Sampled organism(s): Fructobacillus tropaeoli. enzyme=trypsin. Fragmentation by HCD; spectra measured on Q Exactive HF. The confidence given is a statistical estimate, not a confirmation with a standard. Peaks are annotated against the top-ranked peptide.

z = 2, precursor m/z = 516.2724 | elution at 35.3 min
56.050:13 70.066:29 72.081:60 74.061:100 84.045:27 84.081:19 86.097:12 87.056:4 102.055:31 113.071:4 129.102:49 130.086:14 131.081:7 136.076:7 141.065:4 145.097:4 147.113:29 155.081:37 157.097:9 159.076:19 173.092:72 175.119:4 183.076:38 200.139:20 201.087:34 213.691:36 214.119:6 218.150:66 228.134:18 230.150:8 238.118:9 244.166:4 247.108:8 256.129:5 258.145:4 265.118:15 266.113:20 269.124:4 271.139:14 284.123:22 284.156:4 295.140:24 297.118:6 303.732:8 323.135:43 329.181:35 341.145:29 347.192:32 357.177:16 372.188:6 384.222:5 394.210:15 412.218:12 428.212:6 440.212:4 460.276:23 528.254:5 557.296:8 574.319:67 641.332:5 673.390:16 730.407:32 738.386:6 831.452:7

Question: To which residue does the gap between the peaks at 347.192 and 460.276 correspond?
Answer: That is a gap of 113.084, so it matches leucine or isoleucine (L/I) (residue mass 113.084).

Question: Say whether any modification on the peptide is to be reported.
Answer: None.

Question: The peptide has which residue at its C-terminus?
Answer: It is lysine (K).

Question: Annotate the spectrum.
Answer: imm. T = 74.061; a2 = 173.092; y5 = 574.319; y2 = 218.150; imm. V = 72.081; y1-H2O = 129.102; b2-H2O = 183.076; y3-H2O = 329.181; b2 = 201.087; y3 = 347.192; y7 = 730.407; a1 = 102.055; y1 = 147.113; b4-H2O = 341.145; imm. E-H2O = 84.045; y4 = 460.276; b3-H2O = 284.123; y2-H2O = 200.139; TG internal = 159.076; imm. K-NH3 = 84.081; NI internal = 228.134; NIE internal = 357.177; y6 = 673.390; y1-NH3 = 130.086; GVN internal = 271.139; imm. L/I = 86.097; GV internal = 157.097; y5-NH3 = 557.296; y8 = 831.452; TG-CO internal = 131.081; VN internal = 214.119; NIEA internal = 428.212; TGVN internal = 372.188; GVNI internal = 384.222; b5-H2O = 440.212; TGV internal = 258.145; imm. N = 87.056; TG-H2O internal = 141.065

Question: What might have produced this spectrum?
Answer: EATGVNIEAK
Certainty: 99%